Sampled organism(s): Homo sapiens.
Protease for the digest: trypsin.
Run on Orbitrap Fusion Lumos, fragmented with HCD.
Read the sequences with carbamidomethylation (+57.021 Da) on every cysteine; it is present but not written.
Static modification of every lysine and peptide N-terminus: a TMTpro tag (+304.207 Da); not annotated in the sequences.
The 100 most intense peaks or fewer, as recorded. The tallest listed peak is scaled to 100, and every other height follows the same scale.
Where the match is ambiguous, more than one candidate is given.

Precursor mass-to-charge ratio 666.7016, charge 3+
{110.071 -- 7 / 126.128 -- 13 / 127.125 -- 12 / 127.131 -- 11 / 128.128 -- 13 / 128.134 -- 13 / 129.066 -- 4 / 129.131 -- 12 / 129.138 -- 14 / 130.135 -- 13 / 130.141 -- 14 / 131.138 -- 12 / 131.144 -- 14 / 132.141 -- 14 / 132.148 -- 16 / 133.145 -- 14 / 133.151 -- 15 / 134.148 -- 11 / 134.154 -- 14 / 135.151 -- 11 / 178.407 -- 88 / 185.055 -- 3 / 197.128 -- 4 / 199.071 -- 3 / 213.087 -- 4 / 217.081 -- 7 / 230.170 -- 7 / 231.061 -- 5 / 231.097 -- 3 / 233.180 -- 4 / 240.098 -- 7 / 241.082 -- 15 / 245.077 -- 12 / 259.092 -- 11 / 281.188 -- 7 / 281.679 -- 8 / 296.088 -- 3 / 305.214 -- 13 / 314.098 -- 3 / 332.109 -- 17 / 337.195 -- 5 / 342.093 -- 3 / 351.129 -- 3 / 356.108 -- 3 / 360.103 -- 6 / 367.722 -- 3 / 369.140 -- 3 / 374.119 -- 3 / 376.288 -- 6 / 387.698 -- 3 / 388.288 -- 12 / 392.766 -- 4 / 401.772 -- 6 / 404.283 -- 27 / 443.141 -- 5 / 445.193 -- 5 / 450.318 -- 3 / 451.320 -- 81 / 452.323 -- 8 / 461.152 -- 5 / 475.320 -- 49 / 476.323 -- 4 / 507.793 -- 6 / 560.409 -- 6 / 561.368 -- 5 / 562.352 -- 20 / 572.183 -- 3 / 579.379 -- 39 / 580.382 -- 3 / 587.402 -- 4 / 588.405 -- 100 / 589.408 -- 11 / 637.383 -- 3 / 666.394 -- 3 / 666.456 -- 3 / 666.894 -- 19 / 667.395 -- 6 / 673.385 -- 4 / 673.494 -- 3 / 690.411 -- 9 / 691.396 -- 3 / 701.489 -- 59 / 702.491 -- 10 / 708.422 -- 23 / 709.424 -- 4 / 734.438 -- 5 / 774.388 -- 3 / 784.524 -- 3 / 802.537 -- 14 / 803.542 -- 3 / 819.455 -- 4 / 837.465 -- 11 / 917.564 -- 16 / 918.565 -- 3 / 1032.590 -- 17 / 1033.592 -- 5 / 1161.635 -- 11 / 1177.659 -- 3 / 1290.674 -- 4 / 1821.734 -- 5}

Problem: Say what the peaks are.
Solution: 451.32 = y1; 579.38 = y2; 708.42 = y3; 837.47 = y4; 404.28 = b1; 475.32 = b2; 588.41 = b3; 701.49 = b4; 802.54 = b5; 917.56 = b6; 1032.59 = b7; 1161.64 = b8; 1290.67 = b9; 561.37 = y2-18; 562.35 = y2-17; 281.68 = y2-17(2+); 690.41 = y3-18; 691.40 = y3-17; 819.46 = y4-18; 784.52 = b5-18; 376.29 = a1; 560.41 = a3; 673.49 = a4; 199.07 = TD-18 internal; 217.08 = TD internal; 231.06 = DD internal; 231.10 = EE-28 internal; 241.08 = EE-18 internal; 245.08 = DE internal; 259.09 = EE internal; 314.10 = TDD-18 internal; 332.11 = TDD internal; 342.09 = DDE-18 internal; 356.11 = DEE-18 internal; 360.10 = DDE internal; 374.12 = DEE internal; 445.19 = LTDD internal; 461.15 = TDDE internal; 305.21 = intact tag; 126.13 = reporter ion; 127.13 = reporter ion; 127.13 = reporter ion; 128.13 = reporter ion; 128.13 = reporter ion; 129.13 = reporter ion; 129.14 = reporter ion; 130.14 = reporter ion; 130.14 = reporter ion; 131.14 = reporter ion; 131.14 = reporter ion; 132.14 = reporter ion; 132.15 = reporter ion; 133.15 = reporter ion; 133.15 = reporter ion; 134.15 = reporter ion; 134.15 = reporter ion; 135.15 = reporter ion; 452.32 = y1 isotope; 476.32 = b2 isotope; 580.38 = y2 isotope; 589.41 = b3 isotope; 702.49 = b4 isotope; 709.42 = y3 isotope; 803.54 = b5 isotope; 918.57 = b6 isotope; 1033.59 = b7 isotope

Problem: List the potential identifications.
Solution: {"VAILTDDEEEQK": "99%"}

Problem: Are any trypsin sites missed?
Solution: There are none.

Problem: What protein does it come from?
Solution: Major facilitator superfamily domain-containing protein 6 (MFSD6, Q6ZSS7), residues 6 to 17.

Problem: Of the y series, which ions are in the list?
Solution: y1, y2, y3 and y4.